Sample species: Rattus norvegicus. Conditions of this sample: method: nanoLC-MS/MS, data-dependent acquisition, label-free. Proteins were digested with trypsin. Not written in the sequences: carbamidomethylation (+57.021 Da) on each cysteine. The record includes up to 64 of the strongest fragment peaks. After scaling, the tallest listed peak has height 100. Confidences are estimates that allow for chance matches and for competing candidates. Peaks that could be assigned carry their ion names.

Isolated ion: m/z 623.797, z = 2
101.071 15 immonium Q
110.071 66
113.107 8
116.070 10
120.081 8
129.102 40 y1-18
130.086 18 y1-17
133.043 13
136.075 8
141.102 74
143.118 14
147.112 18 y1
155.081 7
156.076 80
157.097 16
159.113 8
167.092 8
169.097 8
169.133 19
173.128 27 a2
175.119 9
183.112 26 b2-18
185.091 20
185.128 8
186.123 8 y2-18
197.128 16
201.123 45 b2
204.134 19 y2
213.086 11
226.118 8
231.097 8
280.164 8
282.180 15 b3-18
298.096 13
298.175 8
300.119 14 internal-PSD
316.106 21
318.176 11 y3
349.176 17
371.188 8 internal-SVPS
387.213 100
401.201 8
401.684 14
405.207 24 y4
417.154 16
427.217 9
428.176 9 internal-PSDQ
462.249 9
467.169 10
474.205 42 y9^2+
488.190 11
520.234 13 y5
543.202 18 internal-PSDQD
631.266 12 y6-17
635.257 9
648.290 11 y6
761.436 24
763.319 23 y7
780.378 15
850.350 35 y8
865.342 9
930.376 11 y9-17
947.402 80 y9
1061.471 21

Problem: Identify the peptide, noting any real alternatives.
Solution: LSVPSDQDSNGK, 0.99

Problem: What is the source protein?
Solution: Osteopontin (Spp1, P08721), residues 196 to 207.

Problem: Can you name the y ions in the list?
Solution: y1, y2, y3, y4, y5, y6, y7, y8 and y9.